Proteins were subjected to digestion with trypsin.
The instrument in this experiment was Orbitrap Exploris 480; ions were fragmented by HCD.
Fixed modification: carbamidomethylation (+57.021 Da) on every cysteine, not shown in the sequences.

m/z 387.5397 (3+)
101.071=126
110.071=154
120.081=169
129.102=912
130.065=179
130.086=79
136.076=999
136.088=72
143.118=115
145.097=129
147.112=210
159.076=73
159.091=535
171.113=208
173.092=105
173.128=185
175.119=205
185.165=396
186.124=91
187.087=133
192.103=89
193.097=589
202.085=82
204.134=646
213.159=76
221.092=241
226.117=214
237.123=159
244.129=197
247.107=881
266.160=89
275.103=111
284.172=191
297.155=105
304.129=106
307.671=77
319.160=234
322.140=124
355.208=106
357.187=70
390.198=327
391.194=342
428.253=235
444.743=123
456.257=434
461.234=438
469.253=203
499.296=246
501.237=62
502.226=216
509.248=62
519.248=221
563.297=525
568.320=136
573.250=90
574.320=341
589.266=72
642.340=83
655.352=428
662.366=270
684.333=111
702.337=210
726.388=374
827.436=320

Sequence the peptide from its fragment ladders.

With m/z 387.5397 and charge 3+, the precursor has a neutral mass of 1159.597 Da.

y series, C-terminal end first, starting from the mass of water plus a proton (19.018):
y1 147.112: +128.094 = K
y2 284.172: +137.060 = H
y3 355.208: +71.036 = A
y4 469.253: +114.045 = N
y5 568.320: +99.067 = V
y6 655.352: +87.032 = S
y7 726.388: +71.036 = A
y8 827.436: +101.048 = T
Intact peptide (MH+) less the final y ion: 333.17 = an unresolved gap

Partial sequence: [333.17]TASVNAHK.

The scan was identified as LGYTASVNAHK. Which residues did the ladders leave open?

The gap of 333.17 is LGY, calculated 333.169.
Total: 1159.599 Da calculated, 1159.597 Da from the precursor.

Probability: 99%
Marked peaks: 136.076 (imm. Y), 129.102 (y1-H2O), 655.352 (y6), 726.388 (y7), 827.436 (y8), 147.112 (y1), 171.113 (b2), 469.253 (y4), 284.172 (y2), 110.071 (imm. H), 568.320 (y5), 322.140 (int(GYT)), 143.118 (a2), 355.208 (y3), 304.129 (int(GYT-H2O)), 266.160 (y2-H2O), 130.086 (y1-NH3)